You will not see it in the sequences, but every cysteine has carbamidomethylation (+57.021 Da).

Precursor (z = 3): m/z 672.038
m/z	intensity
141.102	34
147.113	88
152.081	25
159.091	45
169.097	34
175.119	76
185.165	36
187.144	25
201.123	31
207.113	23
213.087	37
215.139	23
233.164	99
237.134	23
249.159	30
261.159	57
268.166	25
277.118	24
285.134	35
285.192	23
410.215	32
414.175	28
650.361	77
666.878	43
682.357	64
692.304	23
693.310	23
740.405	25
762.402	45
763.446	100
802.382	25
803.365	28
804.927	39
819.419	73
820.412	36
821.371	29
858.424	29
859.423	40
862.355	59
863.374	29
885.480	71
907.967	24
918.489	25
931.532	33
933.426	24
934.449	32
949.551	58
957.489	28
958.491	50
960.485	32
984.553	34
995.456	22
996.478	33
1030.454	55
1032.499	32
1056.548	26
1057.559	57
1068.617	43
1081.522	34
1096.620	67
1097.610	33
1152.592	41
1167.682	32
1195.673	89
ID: APIRPDIVSFVHFEMKK (almost certain)
Mods: none
Molecular formula: C94H148N24O23S
Intensity explained: 41%
Bond coverage: 12 of 16
Species: Dreissena polymorpha
Measured neutral mass: 2013.092 Da
Ion assignments: 141.102 (a2), 147.113 (y1), 169.097 (b2), 268.166 (b5(2+)), 410.215 (y6(2+)), 414.175 (int HFE), 650.361 (b6), 666.878 (b12(2+)), 682.357 (y5), 740.405 (b13(2+)), 763.446 (b7), 802.382 (y6-NH3), 804.927 (b14(2+)), 819.419 (y6), 918.489 (y7), 931.532 (b9-H2O), 949.551 (b9), 1068.617 (a10), 1096.620 (b10), 1152.592 (y9), 1167.682 (a11), 1195.673 (b11)

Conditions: Sample from Dreissena polymorpha. Digested with trypsin. What were the spectra measured on? Q Exactive.